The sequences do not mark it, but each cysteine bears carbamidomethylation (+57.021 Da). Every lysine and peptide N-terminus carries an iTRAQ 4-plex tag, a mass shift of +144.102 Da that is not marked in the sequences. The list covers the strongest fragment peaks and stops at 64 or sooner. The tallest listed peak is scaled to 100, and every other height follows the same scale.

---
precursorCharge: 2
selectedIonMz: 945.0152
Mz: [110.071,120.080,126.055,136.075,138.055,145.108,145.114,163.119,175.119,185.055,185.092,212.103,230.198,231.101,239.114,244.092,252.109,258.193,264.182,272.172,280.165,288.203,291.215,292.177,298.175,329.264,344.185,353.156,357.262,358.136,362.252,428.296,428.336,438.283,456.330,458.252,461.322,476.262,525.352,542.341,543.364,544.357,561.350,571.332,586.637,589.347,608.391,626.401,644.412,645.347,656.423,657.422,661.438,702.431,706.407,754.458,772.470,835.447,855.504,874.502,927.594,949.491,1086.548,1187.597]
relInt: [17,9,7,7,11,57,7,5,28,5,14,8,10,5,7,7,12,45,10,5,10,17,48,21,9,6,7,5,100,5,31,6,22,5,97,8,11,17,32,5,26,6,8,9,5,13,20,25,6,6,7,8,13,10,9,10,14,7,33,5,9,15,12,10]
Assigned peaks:
* 110.071 = imm H
* 120.080 = imm F
* 145.108 = tag ion
* 264.182 = a1
* 280.165 = internal PSL-H2O
* 291.215 = y1
* 292.177 = b1
* 298.175 = internal PSL
* 353.156 = internal THN
* 358.136 = internal NEN
* 362.252 = y2
* 458.252 = b3-H2O
* 461.322 = y3
* 476.262 = b3
* 561.350 = a4
* 571.332 = b4-H2O
* 589.347 = b4
* 702.431 = b5
* 706.407 = y5
* 835.447 = y6
* 949.491 = y7
* 1086.548 = y8
* 1187.597 = y9
Candidate sequences:
#1 FPSLLTHNENMVAK, probability 99%
PTMs: only the fixed ones
Monoisotopic mass: 1888.0120 Da
Error: +2.0 ppm
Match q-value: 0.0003
Protein's organism: Mus musculus
Residues whose order the peaks leave open: P2-S3, N10-M11

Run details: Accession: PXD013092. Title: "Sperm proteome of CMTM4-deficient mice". Sampled organism(s): Mus musculus. The sample: material: sperm; itraq mix: Cmtm4 knockout and wild type. The digest was prepared with trypsin. Which instrument? Q Exactive.